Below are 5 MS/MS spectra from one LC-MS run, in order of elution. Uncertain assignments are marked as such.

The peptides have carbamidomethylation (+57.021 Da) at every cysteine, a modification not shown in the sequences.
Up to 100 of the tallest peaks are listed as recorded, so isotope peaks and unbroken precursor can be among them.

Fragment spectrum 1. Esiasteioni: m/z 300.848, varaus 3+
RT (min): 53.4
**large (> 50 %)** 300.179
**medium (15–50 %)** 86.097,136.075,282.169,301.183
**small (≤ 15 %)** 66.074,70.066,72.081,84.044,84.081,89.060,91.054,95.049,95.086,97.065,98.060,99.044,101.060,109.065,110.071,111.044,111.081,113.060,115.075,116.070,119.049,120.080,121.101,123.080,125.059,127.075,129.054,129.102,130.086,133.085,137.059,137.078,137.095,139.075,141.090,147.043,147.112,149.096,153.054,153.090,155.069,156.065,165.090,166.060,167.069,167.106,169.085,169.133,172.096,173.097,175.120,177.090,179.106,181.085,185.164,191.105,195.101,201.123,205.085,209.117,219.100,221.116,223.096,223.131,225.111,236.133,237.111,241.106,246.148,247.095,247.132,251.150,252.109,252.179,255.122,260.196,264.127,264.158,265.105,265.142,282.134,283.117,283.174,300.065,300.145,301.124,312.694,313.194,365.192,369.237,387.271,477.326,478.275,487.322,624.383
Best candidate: YIHNLLK - 0.98
Modified residues: none; Chemical formula: C43H69N11O10; Backbone bonds with an ion: 5 of 6; Measured neutral mass: 899.522 Da
Fragment assignments: K-NH3 immonium at 84.081, L/I immonium at 86.097, H immonium at 110.071, y1-H2O at 129.102, y1-NH3 at 130.086, Y immonium at 136.075, Y immonium M+1 at 137.078, y1 at 147.112, y2 at 260.196, y5 2+ at 312.694, y5 2+ M+1 at 313.194, internal IHN at 365.192, y6 2+ at 369.237, internal IHNL at 478.275, y4 at 487.322, y5 at 624.383

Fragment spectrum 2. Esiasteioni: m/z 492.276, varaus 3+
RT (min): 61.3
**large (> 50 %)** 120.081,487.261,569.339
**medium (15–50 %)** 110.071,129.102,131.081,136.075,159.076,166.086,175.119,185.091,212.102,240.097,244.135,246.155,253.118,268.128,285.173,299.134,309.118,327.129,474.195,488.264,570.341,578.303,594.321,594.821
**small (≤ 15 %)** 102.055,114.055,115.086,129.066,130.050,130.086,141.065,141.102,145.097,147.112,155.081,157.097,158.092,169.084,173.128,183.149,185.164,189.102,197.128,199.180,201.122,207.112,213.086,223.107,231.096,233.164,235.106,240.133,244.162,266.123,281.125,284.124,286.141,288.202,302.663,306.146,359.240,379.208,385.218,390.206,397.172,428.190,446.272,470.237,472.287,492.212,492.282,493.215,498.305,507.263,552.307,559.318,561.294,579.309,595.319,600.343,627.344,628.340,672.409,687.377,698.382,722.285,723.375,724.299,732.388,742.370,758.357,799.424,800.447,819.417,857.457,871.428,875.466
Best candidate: LQHQAPLSIPTNR - 0.99
Modified residues: none; Chemical formula: C64H107N21O19; Backbone bonds with an ion: 8 of 12; Protein match: Mitogen-activated protein kinase kinase kinase kinase 2 (Map4k2, Q61161); Taxon: Mus musculus; Measured neutral mass: 1473.806 Da
Fragment assignments: H immonium at 110.071, y1-NH3 at 158.092, y1 at 175.119, y4 2+ at 244.135, b3 at 379.208, y3 at 390.206, y4-NH3 at 470.237, y4 at 487.261, y4 M+1 at 488.264, b4 at 507.263, b5 at 578.303, b5 M+1 at 579.309, y5 at 600.343, y6 at 687.377, b8-H2O at 857.457, b8 at 875.466

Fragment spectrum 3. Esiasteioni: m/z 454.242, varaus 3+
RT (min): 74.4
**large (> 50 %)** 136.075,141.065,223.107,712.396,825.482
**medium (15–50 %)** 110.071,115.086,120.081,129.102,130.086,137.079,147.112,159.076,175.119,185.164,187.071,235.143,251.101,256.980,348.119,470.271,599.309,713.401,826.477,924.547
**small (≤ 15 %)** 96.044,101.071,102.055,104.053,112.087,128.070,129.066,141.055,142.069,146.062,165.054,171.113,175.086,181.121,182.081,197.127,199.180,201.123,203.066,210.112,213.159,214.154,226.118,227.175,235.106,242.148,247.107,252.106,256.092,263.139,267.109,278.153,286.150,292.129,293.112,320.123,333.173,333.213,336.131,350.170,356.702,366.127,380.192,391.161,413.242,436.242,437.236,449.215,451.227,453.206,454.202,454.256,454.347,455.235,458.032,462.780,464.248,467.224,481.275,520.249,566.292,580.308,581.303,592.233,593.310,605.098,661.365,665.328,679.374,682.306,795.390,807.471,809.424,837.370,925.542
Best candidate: ADSYVLLEHSVK - 0.99
Modified residues: none; Chemical formula: C61H97N15O20; Backbone bonds with an ion: 8 of 11; Protein match: Anaphase-promoting complex subunit 5 (Anapc5, Q8BTZ4); Taxon: Mus musculus; Measured neutral mass: 1359.704 Da
Fragment assignments: E immonium at 102.055, H immonium at 110.071, y1-H2O at 129.102, y1-NH3 at 130.086, Y immonium at 136.075, Y immonium M+1 at 137.079, y1 at 147.112, a2 at 159.076, b2 at 187.071, b3-H2O at 256.092, y3 at 333.213, internal DSY-H2O at 348.119, internal SYV at 350.170, y6 2+ at 356.702, internal DSY at 366.127, internal LEH at 380.192, y7 2+ at 413.242, internal EHSV at 453.206, y8 2+ at 462.780, internal LEHS at 467.224, y4 at 470.271, y5-H2O at 581.303, y5 at 599.309, y6 at 712.396, y6 M+1 at 713.401, y7-H2O at 807.471, y7 at 825.482, y8 at 924.547, y8 M+1 at 925.542

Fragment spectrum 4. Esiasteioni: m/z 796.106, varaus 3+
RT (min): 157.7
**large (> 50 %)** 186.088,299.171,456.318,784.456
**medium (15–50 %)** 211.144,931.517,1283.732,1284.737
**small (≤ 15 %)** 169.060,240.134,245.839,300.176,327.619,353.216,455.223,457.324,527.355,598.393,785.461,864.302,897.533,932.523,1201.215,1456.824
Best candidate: GQLISSPTFTAPAALFGEAAPLVK - 0.90
Modified residues: none; Chemical formula: C111H176N26O32; Backbone bonds with an ion: 8 of 23; Protein match: Coiled-coil domain-containing protein 120 (Ccdc120, A2AEV7); Taxon: Mus musculus; Measured neutral mass: 2385.296 Da
Fragment assignments: b2-NH3 at 169.060, b2 at 186.088, internal PL at 211.144, internal APA at 240.134, b3 at 299.171, b3 M+1 at 300.176, internal PAAL at 353.216, y4 at 456.318, y4 M+1 at 457.324, y5 at 527.355, y6 at 598.393, y8 at 784.456, y8 M+1 at 785.461, y9 at 931.517, y9 M+1 at 932.523, y13 at 1283.732, y13 M+1 at 1284.737

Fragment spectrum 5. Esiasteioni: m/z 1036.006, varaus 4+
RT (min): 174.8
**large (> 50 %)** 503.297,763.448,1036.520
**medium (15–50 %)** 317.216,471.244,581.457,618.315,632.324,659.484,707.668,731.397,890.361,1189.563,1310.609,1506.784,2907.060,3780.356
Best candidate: FIIEEVPGEFTQDDLAEDDVM[Oxidation]LLDAWEQIFIWIGK - 0.60
Measured neutral mass: 4139.995 Da
Fragment assignments: y3 at 317.216, internal IEEV at 471.244, y4 at 503.297, b5 at 632.324, b6 at 731.397, y6 at 763.448

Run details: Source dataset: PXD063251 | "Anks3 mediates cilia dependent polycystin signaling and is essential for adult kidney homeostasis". Origin (species): Mus musculus. The sample: strain: Pkd1 flox/flox; Pax8rtTA; TetOCre; material: primary kidney cell culture; extract: anti-Anks3 immunoprecipitate, 75 kDa gel band. The peptides result from digestion with trypsin. MS instrument: Q Exactive Plus.